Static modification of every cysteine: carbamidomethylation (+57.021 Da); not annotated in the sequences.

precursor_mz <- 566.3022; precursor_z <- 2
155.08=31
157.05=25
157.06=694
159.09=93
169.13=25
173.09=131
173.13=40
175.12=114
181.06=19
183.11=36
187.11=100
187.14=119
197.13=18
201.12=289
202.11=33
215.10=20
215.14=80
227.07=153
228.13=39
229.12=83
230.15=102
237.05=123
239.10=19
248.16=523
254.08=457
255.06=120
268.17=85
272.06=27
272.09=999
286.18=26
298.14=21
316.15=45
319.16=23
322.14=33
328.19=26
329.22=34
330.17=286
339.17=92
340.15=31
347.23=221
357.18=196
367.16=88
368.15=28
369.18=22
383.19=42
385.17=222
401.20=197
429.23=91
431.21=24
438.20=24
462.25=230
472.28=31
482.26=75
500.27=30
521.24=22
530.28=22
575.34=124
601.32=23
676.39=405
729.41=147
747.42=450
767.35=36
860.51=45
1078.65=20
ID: [Formyl]-QDLATLDVTK
Confidence: 0.75
Measured neutral mass: 1130.590 Da
Annotation:
b2	272.09
b1	157.06
y2	248.16
b2-18	254.08
y7	747.42
y6	676.39
int. VT	201.12
int. TLD	330.17
y4	462.25
b3	385.17
y3	347.23
int. DLAT	401.20
a3	357.18
y7-18	729.41
int. AT	173.09
y5	575.34
b2-17	255.06
int. TL-28	187.14
y2-18	230.15
int. DV-28	187.11
int. TLDV	429.23
b3-18	367.16
int. LAT-18	268.17
int. DL	229.12
int. TL	215.14
y8	860.51
int. DVT	316.15
int. VT-28	173.13
int. VT-18	183.11
b7-18	767.35
y3-18	329.22
int. AT-18	155.08
b3-17	368.15
int. LAT	286.18
int. LDV	328.19
b4-18	438.20
int. DVT-18	298.14
int. DV	215.10
int. TL-18	197.13

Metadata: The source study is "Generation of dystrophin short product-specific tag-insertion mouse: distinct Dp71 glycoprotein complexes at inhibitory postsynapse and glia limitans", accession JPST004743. Sampled organism(s): Mus musculus. Digestion protease: trypsin. These are HCD spectra acquired on Q Exactive.